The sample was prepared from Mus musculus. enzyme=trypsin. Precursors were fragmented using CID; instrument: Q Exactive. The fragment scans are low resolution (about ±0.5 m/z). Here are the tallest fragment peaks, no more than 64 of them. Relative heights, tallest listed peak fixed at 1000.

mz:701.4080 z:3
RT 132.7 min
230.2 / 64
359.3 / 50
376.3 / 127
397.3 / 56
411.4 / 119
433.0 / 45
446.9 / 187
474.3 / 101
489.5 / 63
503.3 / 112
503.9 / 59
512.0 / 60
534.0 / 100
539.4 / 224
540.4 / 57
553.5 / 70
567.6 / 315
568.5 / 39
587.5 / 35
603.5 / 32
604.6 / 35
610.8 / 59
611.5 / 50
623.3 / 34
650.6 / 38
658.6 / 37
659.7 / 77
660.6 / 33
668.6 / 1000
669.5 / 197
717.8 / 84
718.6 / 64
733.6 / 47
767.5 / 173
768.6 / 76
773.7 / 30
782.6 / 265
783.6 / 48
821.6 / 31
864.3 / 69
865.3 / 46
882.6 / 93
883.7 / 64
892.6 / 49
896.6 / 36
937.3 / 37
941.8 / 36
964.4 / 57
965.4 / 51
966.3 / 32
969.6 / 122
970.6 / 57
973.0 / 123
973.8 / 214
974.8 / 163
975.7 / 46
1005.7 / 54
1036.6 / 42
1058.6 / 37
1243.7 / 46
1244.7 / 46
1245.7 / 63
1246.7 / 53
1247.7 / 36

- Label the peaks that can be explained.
  376.3 -> y1 +K(+229.16), 539.4 -> y2 +Y, 767.5 -> y4 +VE, 882.6 -> y5 +D, 969.6 -> y6 +S, 587.5 -> b1 +(+229.16)-K(+229.16), 658.6 -> b2 +A, 821.6 -> b3 +Y, 411.4 -> b3²⁺, 892.6 -> b4 +A, 446.9 -> b4²⁺, 1005.7 -> b5 +L, 503.3 -> b5²⁺, 567.6 -> b6²⁺ +Q, 717.8 -> b9²⁺ +SDV, 782.6 -> b10²⁺ +E, 864.3 -> b11²⁺ +Y, 668.6 -> y3 or b8²⁺, 768.6 -> y4 13C, 883.7 -> y5 13C, 970.6 -> y6 13C

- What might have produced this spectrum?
  (+229.16)-K(+229.16)AYALQSDVEYK(+229.16)
Certainty: secure
Other candidates: nothing close